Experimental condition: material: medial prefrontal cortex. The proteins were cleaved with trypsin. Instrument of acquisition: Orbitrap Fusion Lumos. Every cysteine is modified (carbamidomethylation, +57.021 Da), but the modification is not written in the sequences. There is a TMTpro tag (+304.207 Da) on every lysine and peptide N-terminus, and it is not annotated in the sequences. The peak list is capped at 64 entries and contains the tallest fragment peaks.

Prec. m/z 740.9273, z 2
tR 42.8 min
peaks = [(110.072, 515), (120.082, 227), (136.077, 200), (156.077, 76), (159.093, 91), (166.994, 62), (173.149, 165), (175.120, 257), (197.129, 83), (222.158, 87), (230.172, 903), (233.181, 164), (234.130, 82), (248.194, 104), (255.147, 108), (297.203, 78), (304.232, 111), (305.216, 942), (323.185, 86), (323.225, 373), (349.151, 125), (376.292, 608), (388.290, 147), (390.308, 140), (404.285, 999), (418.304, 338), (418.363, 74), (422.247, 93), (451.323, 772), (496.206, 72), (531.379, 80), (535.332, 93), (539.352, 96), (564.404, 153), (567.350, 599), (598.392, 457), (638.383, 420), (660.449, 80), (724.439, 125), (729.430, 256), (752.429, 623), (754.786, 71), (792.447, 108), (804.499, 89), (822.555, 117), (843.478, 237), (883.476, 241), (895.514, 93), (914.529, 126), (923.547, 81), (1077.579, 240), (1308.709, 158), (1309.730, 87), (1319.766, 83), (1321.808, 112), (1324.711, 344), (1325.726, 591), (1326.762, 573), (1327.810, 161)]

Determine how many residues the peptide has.
Residue count: 7.

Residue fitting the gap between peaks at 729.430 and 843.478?
The spacing of 114.048 matches asparagine (N), whose residue mass is 114.043.

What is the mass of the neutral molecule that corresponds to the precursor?
1479.840 Da, where the mass equals 2 times (m/z − 1.00728).

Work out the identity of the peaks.
451.323: y1
598.392: y2
729.430: y3
843.478: y4
1077.579: y6
404.285: b1
567.350: b2
638.383: b3
752.429: b4
883.476: b5
376.292: a1
539.352: a2
724.439: a4
349.151: internal-YAN
120.082: immonium F
136.077: immonium Y
305.216: intact tag

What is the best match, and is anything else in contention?
VYANMFK
Chance of being right: 99%

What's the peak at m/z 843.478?
The peak at m/z 843.478 is the ion y4, which here means the last 4 residues (NMFK), charge 1+.

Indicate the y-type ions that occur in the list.
y1, y2, y3, y4 and y6.

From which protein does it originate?
Peptidyl-prolyl cis-trans isomerase FKBP5 (Fkbp5, Q64378), residues 408 to 414.

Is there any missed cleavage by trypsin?
No site was missed.